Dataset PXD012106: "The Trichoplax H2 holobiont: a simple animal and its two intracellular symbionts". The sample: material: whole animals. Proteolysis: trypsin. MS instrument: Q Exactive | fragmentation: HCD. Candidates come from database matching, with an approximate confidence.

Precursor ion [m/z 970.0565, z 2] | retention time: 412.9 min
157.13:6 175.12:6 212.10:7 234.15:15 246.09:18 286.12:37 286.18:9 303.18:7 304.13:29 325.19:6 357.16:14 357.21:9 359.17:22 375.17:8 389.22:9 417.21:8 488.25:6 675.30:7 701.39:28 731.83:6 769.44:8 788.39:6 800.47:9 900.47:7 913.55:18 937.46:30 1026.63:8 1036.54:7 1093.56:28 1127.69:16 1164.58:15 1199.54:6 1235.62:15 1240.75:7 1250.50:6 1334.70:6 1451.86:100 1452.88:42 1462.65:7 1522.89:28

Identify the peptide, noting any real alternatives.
{"MTAIAPNLTLLVGELVGAR": 0.99}

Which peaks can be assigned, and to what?
175.12 = y1, 303.18 = y3, 701.39 = y7, 800.47 = y8, 913.55 = y9, 1026.63 = y10, 1127.69 = y11, 1240.75 = y12, 1451.86 = y14, 1522.89 = y15, 304.13 = b3, 417.21 = b4, 488.25 = b5, 286.12 = b3-H2O, 389.22 = a4, 212.10 = internal-PN, 286.18 = internal-TAI, 325.19 = internal-PNL, 357.21 = internal-TAIA

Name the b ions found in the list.
b3, b4 and b5.